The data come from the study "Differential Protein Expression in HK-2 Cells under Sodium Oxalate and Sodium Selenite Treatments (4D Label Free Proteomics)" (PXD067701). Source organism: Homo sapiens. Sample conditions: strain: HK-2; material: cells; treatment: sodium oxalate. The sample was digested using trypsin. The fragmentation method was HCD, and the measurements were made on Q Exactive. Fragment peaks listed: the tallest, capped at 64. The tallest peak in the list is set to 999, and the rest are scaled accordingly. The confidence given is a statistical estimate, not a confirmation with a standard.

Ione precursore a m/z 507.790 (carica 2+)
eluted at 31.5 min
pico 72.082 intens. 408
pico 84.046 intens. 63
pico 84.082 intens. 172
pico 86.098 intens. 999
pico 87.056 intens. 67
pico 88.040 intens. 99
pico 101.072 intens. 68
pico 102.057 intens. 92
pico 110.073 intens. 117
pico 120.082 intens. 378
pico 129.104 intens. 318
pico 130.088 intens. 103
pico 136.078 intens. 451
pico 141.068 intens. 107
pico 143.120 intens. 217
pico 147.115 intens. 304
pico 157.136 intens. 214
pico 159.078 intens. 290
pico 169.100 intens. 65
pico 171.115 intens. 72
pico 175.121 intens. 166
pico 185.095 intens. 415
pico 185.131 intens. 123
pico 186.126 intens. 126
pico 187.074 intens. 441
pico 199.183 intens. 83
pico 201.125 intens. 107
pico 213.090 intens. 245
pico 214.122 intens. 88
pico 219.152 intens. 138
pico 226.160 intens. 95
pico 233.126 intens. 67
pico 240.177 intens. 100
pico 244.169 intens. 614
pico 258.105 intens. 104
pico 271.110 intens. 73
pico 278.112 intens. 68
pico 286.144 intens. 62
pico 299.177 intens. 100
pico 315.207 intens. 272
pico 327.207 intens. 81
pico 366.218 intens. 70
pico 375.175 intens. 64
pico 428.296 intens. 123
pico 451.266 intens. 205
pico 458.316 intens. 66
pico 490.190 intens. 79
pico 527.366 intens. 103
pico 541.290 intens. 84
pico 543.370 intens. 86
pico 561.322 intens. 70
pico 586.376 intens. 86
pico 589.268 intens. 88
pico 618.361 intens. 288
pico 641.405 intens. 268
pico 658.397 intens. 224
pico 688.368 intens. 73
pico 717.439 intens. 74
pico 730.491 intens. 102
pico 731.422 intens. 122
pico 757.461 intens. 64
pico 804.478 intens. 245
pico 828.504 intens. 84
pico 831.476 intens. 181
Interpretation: GEELQAVLR (0.50)
Annotated peaks: imm. V 72.08 | imm. E-H2O 84.05 | imm. L/I 86.10 | imm. Q 101.07 | imm. E 102.06 | a2 159.08 | y1 175.12 | b2 187.07 | QAV internal 299.18 | y4 458.32 | y5 586.38 | y7 828.50